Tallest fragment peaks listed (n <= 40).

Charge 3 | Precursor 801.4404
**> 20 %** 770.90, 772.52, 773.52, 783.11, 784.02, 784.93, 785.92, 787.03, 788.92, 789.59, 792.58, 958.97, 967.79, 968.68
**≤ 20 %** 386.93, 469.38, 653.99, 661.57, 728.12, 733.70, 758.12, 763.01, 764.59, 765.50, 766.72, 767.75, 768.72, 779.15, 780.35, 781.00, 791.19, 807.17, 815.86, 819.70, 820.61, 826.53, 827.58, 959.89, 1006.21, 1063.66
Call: AGLNLPLFPTTTIGSFPQTASIR
How sure: 60%
Explained peaks:
m/z 386.93: y7 2+
m/z 469.38: b5
m/z 661.57: b7-H2O or b13-H2O 2+
m/z 733.70: b15-H2O 2+
m/z 772.52: y7
m/z 773.52: y7 isotope
m/z 788.92: y15 2+
m/z 807.17: b16-H2O 2+
m/z 826.53: b8
m/z 967.79: y18 2+
m/z 1063.66: y10

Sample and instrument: Digest: trypsin. MS instrument: LTQ Orbitrap Velos | fragmentation: CID. Fragment masses are of low resolution, good to about 0.5 m/z.